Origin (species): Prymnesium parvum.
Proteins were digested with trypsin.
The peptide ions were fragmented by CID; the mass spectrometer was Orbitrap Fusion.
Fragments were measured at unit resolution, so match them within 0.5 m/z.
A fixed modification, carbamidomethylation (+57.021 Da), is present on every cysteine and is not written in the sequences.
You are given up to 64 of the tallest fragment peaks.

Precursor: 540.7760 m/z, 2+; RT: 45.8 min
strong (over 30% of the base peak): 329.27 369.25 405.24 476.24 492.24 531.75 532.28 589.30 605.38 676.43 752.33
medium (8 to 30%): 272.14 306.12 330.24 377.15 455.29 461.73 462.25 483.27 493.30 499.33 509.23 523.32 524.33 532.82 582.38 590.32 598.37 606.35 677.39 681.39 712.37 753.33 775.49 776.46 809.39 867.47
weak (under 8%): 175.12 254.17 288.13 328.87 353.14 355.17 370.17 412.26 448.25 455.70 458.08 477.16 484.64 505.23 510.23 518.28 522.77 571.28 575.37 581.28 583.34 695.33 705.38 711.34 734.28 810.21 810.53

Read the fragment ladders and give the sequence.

The 2+ precursor ion, m/z 540.7760, has neutral mass 1079.537 Da.

y ions in order from the C-terminus, measured from water plus a proton (19.018):
y1 175.12: +156.10 = R
y2 272.14: +97.02 = P
y3 329.27: +57.13 = G
y4 492.24: +162.97 = Y
y5 605.38: +113.14 = L/I
y6 676.43: +71.05 = A
y7 775.49: +99.06 = V
Beyond the last y ion, up to the whole peptide (MH+): 305.05 = a stretch that the mass alone does not identify

b series (read from the N-terminus; start 1.007, a proton):
b? 306.12: +305.11 = a stretch that the mass alone does not identify
b? 405.24: +99.12 = V
b? 476.24: +71.00 = A
b? 589.30: +113.06 = L/I
b? 752.33: +163.03 = Y
b? 809.39: +57.06 = G
End of the b ladder to MH+ - H2O: 253.14 = a gap (could be P + R, in either order)

Result: [gap 305.11]VALYGPR, incomplete where a mass is shown. Read L as L or I.

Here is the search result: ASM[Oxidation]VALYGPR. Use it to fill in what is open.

ASM[Oxidation] accounts for the 305.11 gap (calc. 305.105).
The whole peptide comes to 1079.543 Da, against 1079.537 measured.

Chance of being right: 99%
Fragment matches:
175.12 y1
272.14 y2
329.27 y3
492.24 y4
605.38 y5
676.43 y6
775.49 y7
461.73 y8^2
306.12 b3
405.24 b4
476.24 b5
589.30 b6
752.33 b7
809.39 b8
254.17 y2-H2O
288.13 b3-H2O
571.28 b6-H2O
734.28 b7-H2O
377.15 a4
448.25 a5
531.75 p-H2O^2
477.16 b5 iso1
493.30 y4 iso1
590.32 b6 iso1
606.35 y5 iso1
753.33 b7 iso1
810.21 b8 iso1